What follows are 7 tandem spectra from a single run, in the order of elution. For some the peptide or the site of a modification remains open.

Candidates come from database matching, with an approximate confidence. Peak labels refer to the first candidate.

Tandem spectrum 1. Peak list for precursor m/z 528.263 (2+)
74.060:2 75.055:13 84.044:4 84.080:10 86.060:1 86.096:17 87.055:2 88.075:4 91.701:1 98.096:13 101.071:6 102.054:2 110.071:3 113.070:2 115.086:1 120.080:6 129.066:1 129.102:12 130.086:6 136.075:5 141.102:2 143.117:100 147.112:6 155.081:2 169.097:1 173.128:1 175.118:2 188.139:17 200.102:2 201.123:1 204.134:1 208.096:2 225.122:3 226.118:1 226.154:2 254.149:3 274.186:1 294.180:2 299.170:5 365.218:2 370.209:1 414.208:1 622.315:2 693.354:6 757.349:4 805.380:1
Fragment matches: y1 +K at 147.11, y2 +F at 294.18, y3 +A at 365.22, y7 at 757.35, b2 +[Carbamidomethyl]-IQ at 299.17, b3 +A at 370.21, y1-H2O at 129.10, y1-NH3 at 130.09, y6-CH4SO at 622.32, y7-CH4SO at 693.35, a1 at 143.12, internal QA at 200.10, imm. Q-NH3 at 84.04, imm. K-NH3 at 84.08, imm. L/I at 86.10, imm. Q at 101.07, imm. F at 120.08
Shortlist:
#1 [Carbamidomethyl]-IQASSM[Oxidation]AFK - 0.65
#2 other - 0.35

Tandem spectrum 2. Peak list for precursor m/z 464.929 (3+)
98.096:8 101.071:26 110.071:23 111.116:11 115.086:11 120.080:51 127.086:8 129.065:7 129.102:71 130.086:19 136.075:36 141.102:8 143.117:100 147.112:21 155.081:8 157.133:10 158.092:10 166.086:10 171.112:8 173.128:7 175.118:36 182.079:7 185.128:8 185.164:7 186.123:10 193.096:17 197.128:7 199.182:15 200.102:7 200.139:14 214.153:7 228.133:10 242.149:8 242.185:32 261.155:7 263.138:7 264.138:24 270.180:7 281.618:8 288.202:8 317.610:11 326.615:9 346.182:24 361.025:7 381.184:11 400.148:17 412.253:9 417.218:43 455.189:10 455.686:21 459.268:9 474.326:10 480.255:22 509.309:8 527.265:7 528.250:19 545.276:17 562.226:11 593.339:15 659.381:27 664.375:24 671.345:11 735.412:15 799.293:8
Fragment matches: y1 +R at 175.12, y3 +GN at 346.18, y4 +A at 417.22, y5 +Q at 545.28, b3 +VSH[Carbamidomethyl] at 381.18, b4 +V at 480.26, b5 +L at 593.34, b6 +A at 664.38, b7 +A at 735.41, y1-NH3 at 158.09, y5-NH3 at 528.25, imm. Q at 101.07, imm. H at 110.07
Shortlist:
#1 VSH[Carbamidomethyl]VLAALQAGNR - 0.35
#2 [Carbamidomethyl]-VSHVLAALQAGNR - 0.35
#3 other - 0.30
Same sequence; the site is what is uncertain.

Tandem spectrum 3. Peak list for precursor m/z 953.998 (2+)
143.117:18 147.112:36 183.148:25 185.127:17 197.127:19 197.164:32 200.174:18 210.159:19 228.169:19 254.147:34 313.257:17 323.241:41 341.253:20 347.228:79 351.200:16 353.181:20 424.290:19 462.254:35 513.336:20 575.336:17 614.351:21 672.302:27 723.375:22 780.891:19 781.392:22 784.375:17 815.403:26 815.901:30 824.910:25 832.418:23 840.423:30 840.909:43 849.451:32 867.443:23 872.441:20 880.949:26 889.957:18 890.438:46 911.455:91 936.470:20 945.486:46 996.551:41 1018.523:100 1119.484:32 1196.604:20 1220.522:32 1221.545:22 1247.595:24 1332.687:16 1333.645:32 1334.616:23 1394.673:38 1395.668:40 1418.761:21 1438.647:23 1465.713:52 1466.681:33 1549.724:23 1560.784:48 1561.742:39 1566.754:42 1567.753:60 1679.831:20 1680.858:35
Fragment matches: nothing assigned
Shortlist: not identified

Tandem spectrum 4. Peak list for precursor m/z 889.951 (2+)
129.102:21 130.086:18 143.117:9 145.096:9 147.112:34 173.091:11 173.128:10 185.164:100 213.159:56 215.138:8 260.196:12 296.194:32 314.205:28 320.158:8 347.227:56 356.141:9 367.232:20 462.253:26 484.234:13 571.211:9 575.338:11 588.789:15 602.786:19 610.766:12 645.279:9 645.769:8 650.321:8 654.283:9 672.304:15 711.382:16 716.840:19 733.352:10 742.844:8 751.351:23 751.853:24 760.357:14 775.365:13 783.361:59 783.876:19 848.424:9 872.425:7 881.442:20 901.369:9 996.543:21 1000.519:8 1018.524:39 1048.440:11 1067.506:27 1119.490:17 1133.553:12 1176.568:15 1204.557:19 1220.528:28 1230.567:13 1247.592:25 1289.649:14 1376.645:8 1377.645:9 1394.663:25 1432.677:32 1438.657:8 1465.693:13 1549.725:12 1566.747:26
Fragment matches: y1 +K at 147.11, y2 +L at 260.20, y3 +S at 347.23, y4 +D at 462.25, y5 +L at 575.34, y9 at 996.54, y10 +D[Cation:Na] at 1133.55, y11 +N at 1247.59, y12 +F at 1394.66, y13 +A at 1465.69, y13 2+ at 733.35, y14 +T at 1566.75, y14 2+ at 783.88, b2 +VI at 213.16, b3 +T at 314.21, b7 at 783.36, b10 +GLN at 1067.51, b11 +H at 1204.56, b11 2+ at 602.79, b13 +LD at 1432.68, b13 2+ at 716.84, b14 2+ +S at 760.36, y1-H2O at 129.10, y1-NH3 at 130.09, y11-NH3 at 1230.57, y12-H2O at 1376.65, y12-NH3 at 1377.65, y14-NH3 at 1549.73, y14-NH3 2+ at 775.37, b3-H2O at 296.19, b4-H2O at 367.23, b12-H2O 2+ at 650.32, b14-H2O 2+ at 751.35, a2 at 185.16, a11 at 1176.57, prec-NH3 2+ at 881.44, internal TA-CO at 145.10, internal TA at 173.09, internal IT at 215.14, internal TAF at 320.16, b14-H2O 2+ M+1 at 751.85
Shortlist:
#1 VITAFNDGLNHLDSLK + a sodium ion in place of a proton (+21.982 Da) (site open) - 0.90

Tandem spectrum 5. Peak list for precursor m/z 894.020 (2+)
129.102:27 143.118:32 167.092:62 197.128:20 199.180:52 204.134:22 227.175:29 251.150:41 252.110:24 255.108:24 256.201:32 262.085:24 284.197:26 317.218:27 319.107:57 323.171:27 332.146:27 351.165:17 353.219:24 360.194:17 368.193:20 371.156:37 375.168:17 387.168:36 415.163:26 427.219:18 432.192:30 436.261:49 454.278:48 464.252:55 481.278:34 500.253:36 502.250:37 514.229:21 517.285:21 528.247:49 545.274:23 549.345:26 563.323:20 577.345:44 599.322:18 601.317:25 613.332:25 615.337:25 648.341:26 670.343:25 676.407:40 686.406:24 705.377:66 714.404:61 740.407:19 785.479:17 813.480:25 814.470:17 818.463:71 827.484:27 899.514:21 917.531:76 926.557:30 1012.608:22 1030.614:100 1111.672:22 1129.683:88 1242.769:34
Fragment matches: y2 +GK at 204.13, y3 +L at 317.22, y4 +H at 454.28, y6 +GH[Carbamidomethyl] at 705.38, y7 +L at 818.46, y8 +V at 917.53, y9 +I at 1030.61, y10 +V at 1129.68, y11 +I at 1242.77, b2 +LL at 227.18, b3 +G at 284.20, b5 +NM[Oxidation] at 545.27, y1-H2O at 129.10, b5-CH4SO at 481.28, b5-NH3 at 528.25, b7-NH3 at 740.41, a2 at 199.18, a3 at 256.20, internal GNM[Oxidation] at 319.11, internal M[Oxidation]IV at 360.19, internal NM[Oxidation]I at 375.17, internal LGNM[Oxidation] at 432.19, internal LGH[Carbamidomethyl]H at 502.25
Shortlist:
#1 LLGNM[Oxidation]IVIVLGH[Carbamidomethyl]HLGK - 0.70
#2 other - 0.30

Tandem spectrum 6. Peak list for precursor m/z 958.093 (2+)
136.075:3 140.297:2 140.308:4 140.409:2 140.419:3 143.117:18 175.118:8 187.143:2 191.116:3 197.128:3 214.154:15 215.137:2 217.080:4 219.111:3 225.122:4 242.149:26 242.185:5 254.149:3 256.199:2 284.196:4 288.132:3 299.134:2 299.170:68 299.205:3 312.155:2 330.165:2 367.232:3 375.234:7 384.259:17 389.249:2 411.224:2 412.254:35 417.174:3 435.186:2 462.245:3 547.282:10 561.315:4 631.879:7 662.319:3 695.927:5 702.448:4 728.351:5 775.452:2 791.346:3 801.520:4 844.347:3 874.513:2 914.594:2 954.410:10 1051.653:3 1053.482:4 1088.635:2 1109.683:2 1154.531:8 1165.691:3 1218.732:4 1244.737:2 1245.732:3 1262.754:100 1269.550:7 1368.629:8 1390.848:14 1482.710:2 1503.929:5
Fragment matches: y1 +R at 175.12, y3 +TL at 389.25, y6 +TLV at 702.45, y7 +V at 801.52, y8 +L at 914.59, y9 +H at 1051.65, y11 +GG at 1165.69, y12 +P at 1262.75, y12 2+ at 631.88, y13 +K at 1390.85, y13 2+ at 695.93, y14 +L at 1503.93, b2 +[Carbamidomethyl]-LA at 242.15, b3 +G at 299.17, b4 +L at 412.25, y12-H2O at 1244.74, y12-NH3 at 1245.73, a1 at 143.12, a2 at 214.15, a4 at 384.26, internal TL-CO at 187.14, internal TL-H2O at 197.13, internal TL at 215.14, internal LK at 242.19, internal GLL at 284.20, internal PGGHL at 462.25, internal PGGHLV at 561.32
Shortlist:
#1 [Carbamidomethyl]-LAGLLKPGGHLVTLVTLR - 0.75
#2 other - 0.25

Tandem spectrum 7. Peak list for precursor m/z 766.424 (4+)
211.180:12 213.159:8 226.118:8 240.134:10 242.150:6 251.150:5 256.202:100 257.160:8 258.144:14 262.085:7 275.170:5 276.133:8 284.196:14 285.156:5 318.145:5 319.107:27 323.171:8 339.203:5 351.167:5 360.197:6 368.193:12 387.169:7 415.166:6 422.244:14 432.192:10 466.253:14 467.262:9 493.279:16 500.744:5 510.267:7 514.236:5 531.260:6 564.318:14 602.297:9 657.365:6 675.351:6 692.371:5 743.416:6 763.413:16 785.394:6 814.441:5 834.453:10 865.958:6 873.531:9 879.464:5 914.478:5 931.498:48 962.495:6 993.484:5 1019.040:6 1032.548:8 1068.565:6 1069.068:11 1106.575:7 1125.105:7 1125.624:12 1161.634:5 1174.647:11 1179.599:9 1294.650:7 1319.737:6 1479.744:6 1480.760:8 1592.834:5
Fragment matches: y2 +QK at 275.17, y3 +F at 422.24, y4 +A at 493.28, y5 +A at 564.32, y6 +Q at 692.37, y7 +A at 763.41, y8 +A at 834.45, y9 +P at 931.50, y9 2+ at 466.25, y10 +T at 1032.55, y11 +F at 1179.60, y12 +D at 1294.65, y14 +GK at 1479.74, y15 +L at 1592.83, y18 2+ +GHH at 962.50, y19 2+ +L at 1019.04, y20 2+ +V at 1068.57, y21 2+ +I at 1125.11, y22 2+ +V at 1174.65, b2 +[Carbamidomethyl]-LL at 284.20, b5 +GNM[Oxidation] at 602.30, b7 +IV at 814.44, y2-H2O at 257.16, y2-NH3 at 258.14, y6-NH3 at 675.35, y9-NH3 at 914.48, a2 at 256.20, internal IV at 213.16, internal PAA at 240.13, internal HL at 251.15, internal NM[Oxidation] at 262.09, internal FQ at 276.13, internal LGN at 285.16, internal GNM[Oxidation] at 319.11, internal M[Oxidation]IV at 360.20, internal PAAQ at 368.19, internal LGNM[Oxidation] at 432.19, internal PAAQAA at 510.27, y20 2+ M+1 at 1069.07
Shortlist:
#1 [Carbamidomethyl]-LLGNM[Oxidation]IVIVLGHHLGKDFTPAAQAAFQK - 0.70
#2 other - 0.30

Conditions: Runs compare knockout and wild-type samples across two acquisition batches. The later batch pairs liver and lung samples from individual knockout and wild-type animals; the earlier batch splits samples into H and L groups. Recorded for this sample: genotype: wild type. Digestion enzyme: trypsin. Spectra were acquired by HCD fragmentation.